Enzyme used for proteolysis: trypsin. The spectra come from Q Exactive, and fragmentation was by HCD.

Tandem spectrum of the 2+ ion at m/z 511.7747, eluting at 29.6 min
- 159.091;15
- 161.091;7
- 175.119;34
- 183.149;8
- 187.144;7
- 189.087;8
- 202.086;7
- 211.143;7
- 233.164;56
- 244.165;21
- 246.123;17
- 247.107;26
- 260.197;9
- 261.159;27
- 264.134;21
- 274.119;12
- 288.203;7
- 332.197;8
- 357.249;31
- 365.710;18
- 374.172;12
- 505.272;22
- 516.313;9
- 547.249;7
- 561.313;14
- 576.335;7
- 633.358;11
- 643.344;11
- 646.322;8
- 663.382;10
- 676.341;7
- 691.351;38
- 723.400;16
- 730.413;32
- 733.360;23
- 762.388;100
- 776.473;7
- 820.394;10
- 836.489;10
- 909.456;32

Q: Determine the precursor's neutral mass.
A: Multiplying (m/z − 1.00728) by 2 gives a neutral mass of 1021.535 Da.

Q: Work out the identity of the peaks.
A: {"y1 +R": 175.12, "y4 +TQT": 505.27, "y5 +W": 691.35, "y6 +A": 762.39, "y7 +F": 909.46, "b2 +IF": 261.16, "b3 +A": 332.20, "a2": 233.16, "Imm-W": 159.09}

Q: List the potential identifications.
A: {"IFAWTQTR": 0.99}

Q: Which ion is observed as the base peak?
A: You are looking at y6 at m/z 762.388, which corresponds to the last 6 residues (AWTQTR), charge 1+.

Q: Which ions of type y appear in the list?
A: y1, y4, y5, y6 and y7.